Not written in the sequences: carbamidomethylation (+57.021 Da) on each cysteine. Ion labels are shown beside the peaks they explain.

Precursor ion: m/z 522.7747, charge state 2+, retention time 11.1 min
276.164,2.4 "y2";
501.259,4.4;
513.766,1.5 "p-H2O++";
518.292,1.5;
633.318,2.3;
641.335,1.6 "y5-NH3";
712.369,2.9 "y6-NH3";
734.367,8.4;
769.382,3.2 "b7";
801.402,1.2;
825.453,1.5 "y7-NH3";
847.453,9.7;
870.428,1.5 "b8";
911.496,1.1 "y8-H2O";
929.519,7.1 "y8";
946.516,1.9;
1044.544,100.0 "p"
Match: DSLARPETR
Confidence in the match: very likely
Modified residues: none | Chemical formula: C42H73N15O16 | Share of listed intensity explained: 81% | Bond coverage: 3 of 8 | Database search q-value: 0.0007 | From protein: Parvulin-like PPIase (CCNA_01971, A0A0H3C975) | Organism: Caulobacter vibrioides | Stretches of unproven order: S2-E7

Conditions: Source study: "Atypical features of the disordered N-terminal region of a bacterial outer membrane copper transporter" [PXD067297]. Sample origin: Caulobacter vibrioides NA1000. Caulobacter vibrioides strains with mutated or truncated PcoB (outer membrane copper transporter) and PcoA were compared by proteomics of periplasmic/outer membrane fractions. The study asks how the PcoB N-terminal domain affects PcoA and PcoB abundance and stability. For digestion, trypsin was used. What were the spectra measured on? timsTOF Pro.